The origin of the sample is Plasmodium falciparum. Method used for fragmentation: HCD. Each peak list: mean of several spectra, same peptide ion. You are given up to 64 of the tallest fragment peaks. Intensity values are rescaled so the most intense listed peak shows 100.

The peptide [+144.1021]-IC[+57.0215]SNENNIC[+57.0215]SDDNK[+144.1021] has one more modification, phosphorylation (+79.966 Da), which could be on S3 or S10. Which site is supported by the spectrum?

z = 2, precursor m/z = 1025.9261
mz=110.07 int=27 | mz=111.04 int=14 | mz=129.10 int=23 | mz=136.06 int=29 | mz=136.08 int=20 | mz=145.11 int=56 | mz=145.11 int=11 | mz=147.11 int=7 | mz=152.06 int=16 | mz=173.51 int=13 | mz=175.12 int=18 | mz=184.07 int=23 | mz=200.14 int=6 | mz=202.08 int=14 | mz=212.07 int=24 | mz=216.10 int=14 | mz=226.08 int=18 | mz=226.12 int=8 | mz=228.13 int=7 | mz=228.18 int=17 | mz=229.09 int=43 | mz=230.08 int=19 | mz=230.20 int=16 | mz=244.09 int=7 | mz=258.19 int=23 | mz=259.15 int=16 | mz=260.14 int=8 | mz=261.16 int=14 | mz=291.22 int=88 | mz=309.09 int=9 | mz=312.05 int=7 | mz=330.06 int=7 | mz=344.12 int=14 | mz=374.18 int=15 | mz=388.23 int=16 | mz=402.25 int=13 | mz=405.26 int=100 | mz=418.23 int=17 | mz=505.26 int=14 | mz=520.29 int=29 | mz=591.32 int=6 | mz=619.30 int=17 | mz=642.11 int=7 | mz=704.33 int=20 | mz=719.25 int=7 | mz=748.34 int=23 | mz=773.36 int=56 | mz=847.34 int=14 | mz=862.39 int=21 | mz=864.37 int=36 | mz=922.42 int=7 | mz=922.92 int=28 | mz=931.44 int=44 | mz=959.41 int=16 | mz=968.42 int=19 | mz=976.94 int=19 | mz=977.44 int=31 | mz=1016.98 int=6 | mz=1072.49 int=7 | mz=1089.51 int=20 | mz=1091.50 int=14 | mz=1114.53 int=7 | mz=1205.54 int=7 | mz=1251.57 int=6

Modification at S10 explains b5 at 748.34, b6 at 862.39 and b8 at 1089.51; modification at S3 does not. The peptide is [+144.1021]-IC[+57.0215]SNENNIC[+57.0215]S[+79.9663]DDNK[+144.1021]; the site is S10.

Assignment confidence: 99%
Explained peaks: cleaved tag 145.11 | int. SN-H2O 184.07 | int. NI-CO 200.14 | int. SN 202.08 | int. NE-CO 216.10 | int. NE-H2O 226.08 | int. NI 228.13 | int. NN 229.09 | int. DN 230.08 | a1 230.20 | int. NE 244.09 | b1 258.19 | y1 291.22 | y2-NH3 388.23 | y2 405.26 | b2 418.23 | b3 505.26 | y3 520.29 | b4 619.30 | y5-H3PO4 704.33 | b5 748.34 | b6 862.39 | y6-H3PO4 864.37 | b7-NH3 959.41 | precursor-H3PO4 2+ 976.94 | precursor-H3PO4 2+ M+1 977.44 | b8-NH3 1072.49 | b8 1089.51 | y8-H3PO4 1091.50 | y9-H3PO4 1205.54